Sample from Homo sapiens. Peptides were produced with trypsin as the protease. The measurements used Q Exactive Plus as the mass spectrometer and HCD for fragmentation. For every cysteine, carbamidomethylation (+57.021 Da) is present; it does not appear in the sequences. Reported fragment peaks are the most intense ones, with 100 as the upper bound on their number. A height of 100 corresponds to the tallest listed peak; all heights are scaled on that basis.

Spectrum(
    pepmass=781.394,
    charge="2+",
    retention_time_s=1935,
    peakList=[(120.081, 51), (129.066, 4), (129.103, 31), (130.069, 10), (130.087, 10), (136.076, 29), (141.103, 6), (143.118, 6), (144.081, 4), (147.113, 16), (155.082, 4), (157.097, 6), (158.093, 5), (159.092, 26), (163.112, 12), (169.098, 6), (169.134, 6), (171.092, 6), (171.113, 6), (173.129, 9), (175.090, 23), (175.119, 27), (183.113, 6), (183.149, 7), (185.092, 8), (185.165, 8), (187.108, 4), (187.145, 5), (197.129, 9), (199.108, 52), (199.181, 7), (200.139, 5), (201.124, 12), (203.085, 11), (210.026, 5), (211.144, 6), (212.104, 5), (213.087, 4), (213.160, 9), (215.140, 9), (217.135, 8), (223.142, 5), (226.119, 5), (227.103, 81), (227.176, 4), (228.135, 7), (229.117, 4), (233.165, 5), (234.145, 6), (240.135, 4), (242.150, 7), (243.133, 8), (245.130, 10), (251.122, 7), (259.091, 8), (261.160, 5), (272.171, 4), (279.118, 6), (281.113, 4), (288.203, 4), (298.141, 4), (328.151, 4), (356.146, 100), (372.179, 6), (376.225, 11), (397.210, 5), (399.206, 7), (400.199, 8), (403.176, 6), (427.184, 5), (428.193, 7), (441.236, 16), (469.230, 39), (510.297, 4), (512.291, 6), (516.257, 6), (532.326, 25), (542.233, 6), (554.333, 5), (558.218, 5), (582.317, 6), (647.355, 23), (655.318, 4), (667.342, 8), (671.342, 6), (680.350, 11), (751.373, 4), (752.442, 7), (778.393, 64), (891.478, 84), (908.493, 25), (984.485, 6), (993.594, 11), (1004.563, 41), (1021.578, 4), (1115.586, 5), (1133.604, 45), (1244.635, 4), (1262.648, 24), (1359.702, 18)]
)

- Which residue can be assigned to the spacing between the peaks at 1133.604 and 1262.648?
  Observed difference: 129.044. Matching residue: glutamate (E). Residue mass: 129.043.

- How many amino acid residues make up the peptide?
  Length: 13 residues.

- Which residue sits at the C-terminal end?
  Leucine or isoleucine (L/I)

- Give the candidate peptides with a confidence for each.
  1. MAPEEIIMDRPFL - 0.99

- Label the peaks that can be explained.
  imm. F 120.081 | a2 175.090 | b2 203.085 | y2-H2O 261.160 | int. APE 298.141 | int. PEE 356.146 | int. EEI 372.179 | y3 376.225 | int. MDR 403.176 | int. APEE 427.184 | int. PEEI 469.230 | int. IMDR 516.257 | y4 532.326 | b5 558.218 | int. PEEII 582.317 | y5 647.355 | y11-H2O 2+ 671.342 | y11 2+ 680.350 | y6 778.393 | y7 891.478 | y8 1004.563 | y9-H2O 1115.586 | y9 1133.604 | y10-H2O 1244.635 | y10 1262.648 | y11 1359.702

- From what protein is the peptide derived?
  Plasminogen activator inhibitor 1 (SERPINE1, P05121), residues 370 to 382.

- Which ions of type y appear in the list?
  y3, y4, y5, y6, y7, y8, y9, y10 and y11.